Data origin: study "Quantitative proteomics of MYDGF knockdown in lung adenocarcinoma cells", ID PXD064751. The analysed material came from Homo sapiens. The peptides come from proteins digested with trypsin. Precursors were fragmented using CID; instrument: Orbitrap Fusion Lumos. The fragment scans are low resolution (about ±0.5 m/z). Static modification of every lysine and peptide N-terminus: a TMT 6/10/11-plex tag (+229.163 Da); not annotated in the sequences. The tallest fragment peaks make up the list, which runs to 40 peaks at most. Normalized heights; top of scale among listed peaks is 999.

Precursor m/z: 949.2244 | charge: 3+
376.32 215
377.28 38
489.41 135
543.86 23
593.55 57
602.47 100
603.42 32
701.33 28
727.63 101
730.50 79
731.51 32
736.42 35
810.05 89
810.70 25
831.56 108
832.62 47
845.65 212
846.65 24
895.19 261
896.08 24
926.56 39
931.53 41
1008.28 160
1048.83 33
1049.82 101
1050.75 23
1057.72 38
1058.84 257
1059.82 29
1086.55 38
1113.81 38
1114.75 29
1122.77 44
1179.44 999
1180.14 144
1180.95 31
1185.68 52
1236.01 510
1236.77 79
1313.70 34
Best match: VETDAAQAAVQSAFAVLLTQLIK (confidence 90%)
Modified residues: only the fixed ones; Monoisotopic mass: 2844.6366 Da; Mass error: +5.2 ppm; Explained intensity: 86%; Backbone bonds with an ion: 12 of 22; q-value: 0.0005; Measured neutral mass: 2844.651 Da; Residues the ladder does not order: V1-A9, S12-A13
Peak labels:
376.32 215 y1
377.28 38 y1 isotope
489.41 135 y2
543.86 23 unknown
593.55 57 unknown
602.47 100 y3
603.42 32 y3 isotope
701.33 28 unknown
727.63 101 b13-H2O²⁺
730.50 79 y4
731.51 32 y4 isotope
736.42 35 b13²⁺
810.05 89 b14²⁺
810.70 25 unknown
831.56 108 y5
832.62 47 y5 isotope
845.65 212 b15²⁺
846.65 24 unknown
895.19 261 b16²⁺
896.08 24 unknown
926.56 39 unknown
931.53 41 unknown
1008.28 160 b18²⁺
1048.83 33 unknown
1049.82 101 b19-H2O²⁺
1050.75 23 unknown
1057.72 38 y7
1058.84 257 b19²⁺
1059.82 29 unknown
1086.55 38 b9
1113.81 38 b20-H2O²⁺
1114.75 29 unknown
1122.77 44 b20²⁺
1179.44 999 b21²⁺
1180.14 144 unknown
1180.95 31 unknown
1185.68 52 b10
1236.01 510 b22²⁺
1236.77 79 unknown
1313.70 34 b11